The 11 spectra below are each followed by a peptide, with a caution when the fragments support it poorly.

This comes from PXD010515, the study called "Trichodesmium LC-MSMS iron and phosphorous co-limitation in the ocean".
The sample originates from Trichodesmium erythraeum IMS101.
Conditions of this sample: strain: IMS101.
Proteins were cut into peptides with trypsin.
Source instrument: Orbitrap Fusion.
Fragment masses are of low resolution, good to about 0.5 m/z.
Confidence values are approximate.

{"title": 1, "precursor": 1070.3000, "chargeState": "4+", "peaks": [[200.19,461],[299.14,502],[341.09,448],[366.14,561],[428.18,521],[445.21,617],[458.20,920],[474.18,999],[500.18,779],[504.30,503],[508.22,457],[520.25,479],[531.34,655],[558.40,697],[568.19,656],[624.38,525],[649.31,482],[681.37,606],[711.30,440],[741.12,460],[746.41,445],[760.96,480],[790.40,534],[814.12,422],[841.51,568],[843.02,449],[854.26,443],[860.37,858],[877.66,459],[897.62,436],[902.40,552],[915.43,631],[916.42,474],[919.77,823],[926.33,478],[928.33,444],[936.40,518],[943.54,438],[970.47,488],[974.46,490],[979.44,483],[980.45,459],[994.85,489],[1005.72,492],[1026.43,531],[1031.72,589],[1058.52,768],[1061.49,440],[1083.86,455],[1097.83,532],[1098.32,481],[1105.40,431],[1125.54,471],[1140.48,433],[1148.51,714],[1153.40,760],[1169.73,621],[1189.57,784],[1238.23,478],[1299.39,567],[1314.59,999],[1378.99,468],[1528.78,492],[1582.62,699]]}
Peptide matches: no confident match
Observed mass: 4277.171 Da

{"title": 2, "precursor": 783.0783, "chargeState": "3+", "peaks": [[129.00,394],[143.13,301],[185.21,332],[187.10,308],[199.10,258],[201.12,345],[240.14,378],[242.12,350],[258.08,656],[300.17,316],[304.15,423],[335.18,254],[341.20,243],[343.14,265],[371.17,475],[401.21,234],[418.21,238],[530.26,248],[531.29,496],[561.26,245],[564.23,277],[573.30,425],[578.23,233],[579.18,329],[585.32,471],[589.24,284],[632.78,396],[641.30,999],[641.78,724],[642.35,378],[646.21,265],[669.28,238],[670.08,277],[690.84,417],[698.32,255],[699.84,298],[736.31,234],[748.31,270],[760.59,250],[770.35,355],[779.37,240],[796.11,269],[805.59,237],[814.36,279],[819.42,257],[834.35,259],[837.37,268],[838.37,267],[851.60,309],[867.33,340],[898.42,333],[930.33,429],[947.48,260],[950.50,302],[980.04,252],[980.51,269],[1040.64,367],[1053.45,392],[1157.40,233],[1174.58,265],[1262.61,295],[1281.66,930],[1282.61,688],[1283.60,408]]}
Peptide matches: not identified
Observed mass: 2346.213 Da

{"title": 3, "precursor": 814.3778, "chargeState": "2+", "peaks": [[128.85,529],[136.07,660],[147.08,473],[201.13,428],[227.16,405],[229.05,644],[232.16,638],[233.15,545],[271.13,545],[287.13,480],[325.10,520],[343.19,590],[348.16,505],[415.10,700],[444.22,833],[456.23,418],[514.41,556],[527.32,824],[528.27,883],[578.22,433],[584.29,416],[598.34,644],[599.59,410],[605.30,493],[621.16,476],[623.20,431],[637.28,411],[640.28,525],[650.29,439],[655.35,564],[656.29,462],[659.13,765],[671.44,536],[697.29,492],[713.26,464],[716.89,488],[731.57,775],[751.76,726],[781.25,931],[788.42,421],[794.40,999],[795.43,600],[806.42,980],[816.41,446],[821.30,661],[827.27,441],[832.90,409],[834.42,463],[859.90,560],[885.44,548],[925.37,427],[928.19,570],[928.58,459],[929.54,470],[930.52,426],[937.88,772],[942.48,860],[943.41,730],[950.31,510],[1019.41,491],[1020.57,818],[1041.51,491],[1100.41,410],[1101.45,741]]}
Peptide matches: {"IDGELDENSPYTFK": "55%"}
Observed mass: 1626.741 Da
Peak identities:
136.07	imm(Y)
147.08	y(1)
201.13	a(2)
229.05	b(2)
415.10	b(4)
528.27	b(5)
655.35	y(5)
1100.41	y(9)

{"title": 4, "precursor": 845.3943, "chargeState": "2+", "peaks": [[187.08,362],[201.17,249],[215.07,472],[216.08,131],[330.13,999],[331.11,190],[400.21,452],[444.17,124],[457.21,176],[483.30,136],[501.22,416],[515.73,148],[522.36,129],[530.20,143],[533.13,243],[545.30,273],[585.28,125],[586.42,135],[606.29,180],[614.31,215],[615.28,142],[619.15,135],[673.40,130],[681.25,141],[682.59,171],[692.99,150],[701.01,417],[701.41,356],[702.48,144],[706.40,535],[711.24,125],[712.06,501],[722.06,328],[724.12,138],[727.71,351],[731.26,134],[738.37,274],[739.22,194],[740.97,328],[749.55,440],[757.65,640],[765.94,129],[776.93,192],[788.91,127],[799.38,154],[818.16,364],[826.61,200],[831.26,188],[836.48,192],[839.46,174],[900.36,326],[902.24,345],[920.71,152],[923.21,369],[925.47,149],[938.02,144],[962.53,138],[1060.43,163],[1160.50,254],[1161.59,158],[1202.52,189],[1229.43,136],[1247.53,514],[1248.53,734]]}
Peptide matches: not identified
Observed mass: 1688.774 Da

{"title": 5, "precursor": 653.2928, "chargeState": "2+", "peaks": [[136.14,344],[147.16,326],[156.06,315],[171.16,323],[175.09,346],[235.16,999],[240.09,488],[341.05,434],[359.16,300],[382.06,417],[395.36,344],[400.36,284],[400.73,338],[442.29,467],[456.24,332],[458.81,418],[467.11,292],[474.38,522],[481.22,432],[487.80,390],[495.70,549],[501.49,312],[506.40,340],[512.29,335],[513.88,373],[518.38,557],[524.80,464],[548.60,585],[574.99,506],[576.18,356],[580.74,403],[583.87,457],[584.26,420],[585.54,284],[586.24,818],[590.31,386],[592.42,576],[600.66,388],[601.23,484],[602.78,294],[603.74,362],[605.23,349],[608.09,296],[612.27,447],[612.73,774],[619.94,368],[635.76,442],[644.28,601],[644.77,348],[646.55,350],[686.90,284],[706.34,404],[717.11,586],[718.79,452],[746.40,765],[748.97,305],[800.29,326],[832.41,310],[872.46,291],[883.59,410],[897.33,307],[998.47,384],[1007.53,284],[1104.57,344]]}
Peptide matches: unassigned
Observed mass: 1304.571 Da

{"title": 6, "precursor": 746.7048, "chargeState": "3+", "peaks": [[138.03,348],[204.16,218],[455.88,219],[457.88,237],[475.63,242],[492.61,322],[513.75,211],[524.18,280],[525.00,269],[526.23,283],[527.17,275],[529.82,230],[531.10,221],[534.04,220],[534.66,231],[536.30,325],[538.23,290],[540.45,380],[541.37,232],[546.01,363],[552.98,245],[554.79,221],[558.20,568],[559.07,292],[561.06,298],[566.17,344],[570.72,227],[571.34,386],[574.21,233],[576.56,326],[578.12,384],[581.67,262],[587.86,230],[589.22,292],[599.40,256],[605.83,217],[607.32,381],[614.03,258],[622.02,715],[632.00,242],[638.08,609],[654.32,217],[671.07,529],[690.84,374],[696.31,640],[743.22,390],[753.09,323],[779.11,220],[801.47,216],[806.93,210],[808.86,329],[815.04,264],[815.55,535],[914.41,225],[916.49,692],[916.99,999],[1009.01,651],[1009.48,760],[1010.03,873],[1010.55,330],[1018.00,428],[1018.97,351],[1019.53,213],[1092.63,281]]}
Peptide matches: no confident match
Observed mass: 2237.093 Da

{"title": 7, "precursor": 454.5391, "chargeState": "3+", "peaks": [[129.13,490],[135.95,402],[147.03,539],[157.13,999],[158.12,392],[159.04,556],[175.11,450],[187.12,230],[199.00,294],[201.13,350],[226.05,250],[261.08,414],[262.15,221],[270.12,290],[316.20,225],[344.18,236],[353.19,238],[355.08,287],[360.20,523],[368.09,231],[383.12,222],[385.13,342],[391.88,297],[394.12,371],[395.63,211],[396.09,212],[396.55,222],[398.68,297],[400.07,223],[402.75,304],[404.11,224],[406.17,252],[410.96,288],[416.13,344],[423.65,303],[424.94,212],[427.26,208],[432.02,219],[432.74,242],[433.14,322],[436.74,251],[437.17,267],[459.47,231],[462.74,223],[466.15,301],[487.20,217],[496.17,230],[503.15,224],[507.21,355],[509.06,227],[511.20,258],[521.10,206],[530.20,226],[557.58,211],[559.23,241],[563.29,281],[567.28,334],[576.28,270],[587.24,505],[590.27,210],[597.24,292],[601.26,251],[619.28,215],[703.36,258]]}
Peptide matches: unknown
Observed mass: 1360.595 Da

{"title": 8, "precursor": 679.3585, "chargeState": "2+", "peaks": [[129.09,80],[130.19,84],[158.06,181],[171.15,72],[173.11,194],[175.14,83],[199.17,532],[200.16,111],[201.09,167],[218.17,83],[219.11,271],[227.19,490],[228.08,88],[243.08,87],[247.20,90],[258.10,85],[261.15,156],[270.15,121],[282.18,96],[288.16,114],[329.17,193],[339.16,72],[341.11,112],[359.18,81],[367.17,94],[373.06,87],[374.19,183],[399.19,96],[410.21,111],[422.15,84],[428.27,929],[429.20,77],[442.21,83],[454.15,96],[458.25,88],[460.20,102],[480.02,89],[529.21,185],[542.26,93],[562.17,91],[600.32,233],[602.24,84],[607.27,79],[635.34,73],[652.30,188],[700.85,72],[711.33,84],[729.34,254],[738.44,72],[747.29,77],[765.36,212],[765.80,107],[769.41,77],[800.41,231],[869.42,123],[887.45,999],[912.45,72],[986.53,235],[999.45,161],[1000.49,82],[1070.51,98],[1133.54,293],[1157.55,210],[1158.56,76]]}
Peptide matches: {"SLSASFINVYTR": "98%"}
Elemental formula: C61H96N16O19; Intensity explained: 33%; Protein: DAGKc domain-containing protein (Tery_0081, Q11A85); Residues: 253-264; Observed mass: 1356.702 Da; Stretches of unproven order: S1-L2, N8-T11
Peak identities:
158.06	y(1)-17
173.11	a(2)
175.14	y(1)
201.09	b(2)
258.10	y(2)-18
270.15	b(3)-18
288.16	b(3)
341.11	b(4)-18
359.18	b(4)
422.15	y(3)-17
428.27	b(5)-18
635.34	y(5)-17
652.30	y(5)
747.29	y(6)-18
765.36	y(6)
912.45	y(7)
999.45	y(8)
1000.49	y(8) iso1
1070.51	y(9)
1157.55	y(10)
1158.56	y(10) iso1

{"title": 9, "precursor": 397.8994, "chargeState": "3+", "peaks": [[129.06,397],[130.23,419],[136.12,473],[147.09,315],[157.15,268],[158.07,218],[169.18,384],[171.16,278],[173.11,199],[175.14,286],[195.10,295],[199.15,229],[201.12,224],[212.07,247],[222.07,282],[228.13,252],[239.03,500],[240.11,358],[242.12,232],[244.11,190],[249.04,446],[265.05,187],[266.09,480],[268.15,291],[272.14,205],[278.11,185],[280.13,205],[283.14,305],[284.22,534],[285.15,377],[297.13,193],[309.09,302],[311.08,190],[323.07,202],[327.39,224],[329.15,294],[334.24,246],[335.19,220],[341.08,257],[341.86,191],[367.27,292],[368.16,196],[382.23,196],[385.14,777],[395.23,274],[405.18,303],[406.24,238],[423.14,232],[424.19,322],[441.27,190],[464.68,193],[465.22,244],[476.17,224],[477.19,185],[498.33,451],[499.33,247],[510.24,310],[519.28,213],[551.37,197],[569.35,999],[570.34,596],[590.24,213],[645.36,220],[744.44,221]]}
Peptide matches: {"NPAVGALAITHK": "99%"}
Elemental formula: C53H90N16O15; Intensity explained: 29%; Protein: Thioredoxin-disulfide reductase (Tery_1699, Q114W0); Residues: 37-48; Observed mass: 1190.676 Da; Stretches of unproven order: N1-P2, G5-A6
Peak identities:
129.06	y(1)-18
147.09	y(1)
195.10	b(2)-17
212.07	b(2)
266.09	b(3)-17 or y(2)-18
283.14	b(3)
284.22	y(2)
382.23	b(4)
385.14	y(3)
498.33	y(4)
510.24	b(6)
551.37	y(5)-18
569.35	y(5)

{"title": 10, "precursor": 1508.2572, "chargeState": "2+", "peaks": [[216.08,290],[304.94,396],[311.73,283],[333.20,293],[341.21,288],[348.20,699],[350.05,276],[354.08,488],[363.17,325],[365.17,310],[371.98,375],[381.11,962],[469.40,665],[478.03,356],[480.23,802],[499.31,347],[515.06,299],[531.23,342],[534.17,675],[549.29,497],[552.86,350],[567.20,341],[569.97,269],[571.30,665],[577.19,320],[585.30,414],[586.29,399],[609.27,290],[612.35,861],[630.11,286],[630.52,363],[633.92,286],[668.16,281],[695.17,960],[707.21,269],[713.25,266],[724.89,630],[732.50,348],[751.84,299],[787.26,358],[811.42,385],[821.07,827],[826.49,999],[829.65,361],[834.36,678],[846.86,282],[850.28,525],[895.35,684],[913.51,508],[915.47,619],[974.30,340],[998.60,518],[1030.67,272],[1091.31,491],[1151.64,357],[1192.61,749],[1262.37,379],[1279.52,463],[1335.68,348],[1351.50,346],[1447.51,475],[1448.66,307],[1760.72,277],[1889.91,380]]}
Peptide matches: unidentified
Observed mass: 3014.500 Da

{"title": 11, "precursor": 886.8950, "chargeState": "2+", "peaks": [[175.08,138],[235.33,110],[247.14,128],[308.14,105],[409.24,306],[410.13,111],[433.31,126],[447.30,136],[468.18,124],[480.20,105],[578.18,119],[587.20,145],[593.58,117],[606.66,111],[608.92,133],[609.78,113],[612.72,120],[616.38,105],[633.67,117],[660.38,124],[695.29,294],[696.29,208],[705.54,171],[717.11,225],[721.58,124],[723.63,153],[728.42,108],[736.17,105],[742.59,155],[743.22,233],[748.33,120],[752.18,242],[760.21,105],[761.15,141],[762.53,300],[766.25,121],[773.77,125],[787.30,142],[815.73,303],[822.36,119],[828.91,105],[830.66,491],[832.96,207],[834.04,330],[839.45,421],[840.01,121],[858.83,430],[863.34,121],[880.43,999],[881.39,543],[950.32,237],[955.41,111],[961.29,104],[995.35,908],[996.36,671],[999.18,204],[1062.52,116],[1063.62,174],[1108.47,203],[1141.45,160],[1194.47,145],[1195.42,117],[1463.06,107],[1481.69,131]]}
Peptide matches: no peptide assigned
Observed mass: 1771.775 Da